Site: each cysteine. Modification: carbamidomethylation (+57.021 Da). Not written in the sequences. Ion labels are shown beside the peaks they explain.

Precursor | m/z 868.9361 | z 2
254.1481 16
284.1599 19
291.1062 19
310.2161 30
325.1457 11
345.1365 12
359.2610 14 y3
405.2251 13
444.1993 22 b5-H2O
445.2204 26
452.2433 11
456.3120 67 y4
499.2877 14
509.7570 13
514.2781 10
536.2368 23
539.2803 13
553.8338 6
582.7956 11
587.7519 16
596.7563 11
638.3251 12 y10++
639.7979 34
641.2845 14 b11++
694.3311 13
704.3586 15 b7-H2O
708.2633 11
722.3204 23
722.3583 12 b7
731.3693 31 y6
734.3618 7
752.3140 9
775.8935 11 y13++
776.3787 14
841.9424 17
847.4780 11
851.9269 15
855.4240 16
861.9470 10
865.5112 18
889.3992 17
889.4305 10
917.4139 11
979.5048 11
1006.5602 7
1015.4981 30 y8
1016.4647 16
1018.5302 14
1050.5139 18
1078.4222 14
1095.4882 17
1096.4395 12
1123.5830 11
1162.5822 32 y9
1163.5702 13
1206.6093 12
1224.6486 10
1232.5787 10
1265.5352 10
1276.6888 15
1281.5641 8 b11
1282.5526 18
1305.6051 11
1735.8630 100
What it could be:
* SVSSTIFFHCDPLVK, 99%
Calculated mass: 1735.8603 Da
Intensity explained: 25%
Bonds covered: 7 of 14
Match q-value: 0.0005
From protein: Cation-independent mannose-6-phosphate receptor (Igf2r, Q07113)
Neutral mass: 1735.858 Da

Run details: Sample organism: Mus musculus. Recorded for this sample: material: sperm from caudal epididymis; time: 8 weeks old; multiplexed genotypes: Tmem232 knockout and wild type. Digested with trypsin. Recorded on timsTOF Pro. Peaks come from MaxQuant's processed lists, in which most multiply charged fragments are given as 1+.